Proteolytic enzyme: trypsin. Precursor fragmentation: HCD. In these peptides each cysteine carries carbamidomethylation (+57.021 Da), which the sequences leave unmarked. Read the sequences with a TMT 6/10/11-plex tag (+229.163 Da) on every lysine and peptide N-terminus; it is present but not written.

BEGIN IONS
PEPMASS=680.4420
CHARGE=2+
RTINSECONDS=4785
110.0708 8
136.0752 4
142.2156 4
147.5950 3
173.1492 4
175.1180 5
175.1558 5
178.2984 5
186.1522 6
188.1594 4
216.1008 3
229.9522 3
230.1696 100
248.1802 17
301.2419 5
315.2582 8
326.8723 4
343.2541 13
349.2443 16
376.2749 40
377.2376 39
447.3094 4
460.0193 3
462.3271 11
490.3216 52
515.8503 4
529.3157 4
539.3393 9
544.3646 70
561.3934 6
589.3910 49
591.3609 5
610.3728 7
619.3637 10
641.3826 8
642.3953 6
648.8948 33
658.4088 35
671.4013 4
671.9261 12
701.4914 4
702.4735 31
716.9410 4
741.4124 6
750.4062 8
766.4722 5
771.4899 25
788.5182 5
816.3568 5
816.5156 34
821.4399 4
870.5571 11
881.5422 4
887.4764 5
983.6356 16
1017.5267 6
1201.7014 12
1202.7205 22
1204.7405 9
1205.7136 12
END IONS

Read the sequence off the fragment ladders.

A neutral mass of 1358.869 Da follows from the precursor at m/z 680.4420 with charge 2+.

We read the y series from the C-terminus, starting from water plus a proton (19.018):
y1 376.2749: +357.2571 = K(+229.16)
y2 447.3094: +71.0345 = A
y3 544.3646: +97.0552 = P
y4 658.4088: +114.0442 = N
y5 771.4899: +113.0811 = L/I
y6 870.5571: +99.0672 = V
y7 983.6356: +113.0785 = L/I
Last y -> MH+ (whole peptide): 376.24 = F with the terminal +229.16

b series read N-terminus first; origin at a proton (1.007):
b1 377.2376: +376.2303 = F with the terminal +229.16
b2 490.3216: +113.0840 = L/I
b3 589.3910: +99.0694 = V
b4 702.4735: +113.0825 = L/I
b5 816.5156: +114.0421 = N
Difference between MH+ less water and the last b ion: 525.35 = a gap, not read here

The peptide that matches is FLVLNPAK, with a calculated mass of 1358.869 Da. The ladders do not distinguish L from I.

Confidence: very high, 99%
Peak labels: tag ion (230.17) | a1 (349.24) | y1 (376.27) | b1 (377.24) | y2 (447.31) | a2 (462.33) | b2 (490.32) | y3 (544.36) | a3 (561.39) | b3 (589.39) | y4-NH3 (641.38) | y4 (658.41) | p-NH3^2+ (671.93) | b4 (702.47) | y5 (771.49) | a5 (788.52) | b5 (816.52) | y6 (870.56) | y7 (983.64)
Probably co-isolated: LFEMAYK [z=2] - y2 (539.34) | y3 (610.37) | b3 (619.36) | y4 (741.41) | b4 (750.41) | b5 (821.44) | y6 (1017.53)